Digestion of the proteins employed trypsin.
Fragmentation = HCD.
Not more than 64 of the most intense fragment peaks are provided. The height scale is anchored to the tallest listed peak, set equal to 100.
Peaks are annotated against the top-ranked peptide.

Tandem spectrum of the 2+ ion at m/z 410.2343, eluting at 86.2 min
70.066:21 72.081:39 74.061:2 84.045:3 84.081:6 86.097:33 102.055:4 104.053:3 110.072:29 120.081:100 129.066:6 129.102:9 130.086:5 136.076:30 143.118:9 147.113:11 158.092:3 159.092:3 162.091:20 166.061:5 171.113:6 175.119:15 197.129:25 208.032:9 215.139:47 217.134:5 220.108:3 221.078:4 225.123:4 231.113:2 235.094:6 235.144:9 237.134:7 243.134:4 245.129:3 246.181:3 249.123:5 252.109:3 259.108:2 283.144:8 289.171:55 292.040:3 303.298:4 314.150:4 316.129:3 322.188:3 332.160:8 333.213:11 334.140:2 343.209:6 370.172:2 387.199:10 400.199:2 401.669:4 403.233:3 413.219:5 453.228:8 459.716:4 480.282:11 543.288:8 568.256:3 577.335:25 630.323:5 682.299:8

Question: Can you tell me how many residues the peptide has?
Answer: 7 amino acid residues.

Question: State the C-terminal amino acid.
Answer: Lysine [K].

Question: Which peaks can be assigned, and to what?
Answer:
* 147.113 = y1 +K
* 246.181 = y2 +V
* 333.213 = y3 +S
* 480.282 = y4 +F
* 577.335 = y5 +P
* 289.171 = y5 2+
* 243.134 = b2 +EI
* 129.102 = y1-H2O
* 130.086 = y1-NH3
* 225.123 = b2-H2O
* 102.055 = a1
* 215.139 = a2
* 217.134 = internal PF-CO
* 245.129 = internal PF
* 314.150 = internal PFS-H2O
* 332.160 = internal PFS
* 70.066 = P immonium
* 72.081 = V immonium
* 84.045 = E-H2O immonium
* 84.081 = K-NH3 immonium
* 86.097 = L/I immonium
* 120.081 = F immonium

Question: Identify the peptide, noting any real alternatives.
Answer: EIPFSVK (probable, 95%)

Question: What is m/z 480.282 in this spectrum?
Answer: The m/z 480.282 peak is y4, meaning the last 4 residues (FSVK), charge 1+.

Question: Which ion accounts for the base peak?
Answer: You are looking at F immonium at m/z 120.081, which corresponds to the immonium ion of phenylalanine.

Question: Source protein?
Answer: Protein kinase C binding protein 1 (Zmynd8, Q80Y82), residues 351 to 357.